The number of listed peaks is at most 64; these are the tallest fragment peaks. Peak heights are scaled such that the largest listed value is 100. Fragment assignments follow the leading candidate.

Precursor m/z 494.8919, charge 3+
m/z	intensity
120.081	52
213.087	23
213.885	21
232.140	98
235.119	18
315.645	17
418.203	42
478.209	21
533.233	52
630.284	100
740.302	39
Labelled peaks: 232.140 is y2 +GR | 418.203 is y4 +AD | 533.233 is y5 +D | 630.284 is y6 +P | 315.645 is y6^2 | 740.302 is b7 | 213.087 is int(DP) | 235.119 is int(PH) | 120.081 is immonium F
Assignment: FDPHGDAIPDADGR
Confidence in the match: fairly confident, 90%
Modified residues: none
Calculated monoisotopic mass: 1481.6535 Da
Matched intensity: 91%
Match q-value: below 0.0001
Observed mass: 1481.654 Da

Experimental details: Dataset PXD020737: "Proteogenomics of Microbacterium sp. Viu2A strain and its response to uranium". The biological source of the sample is Microbacterium sp. The sample: strain: Viu2A. The proteins had been digested by trypsin. The measurements were made on Q Exactive HF.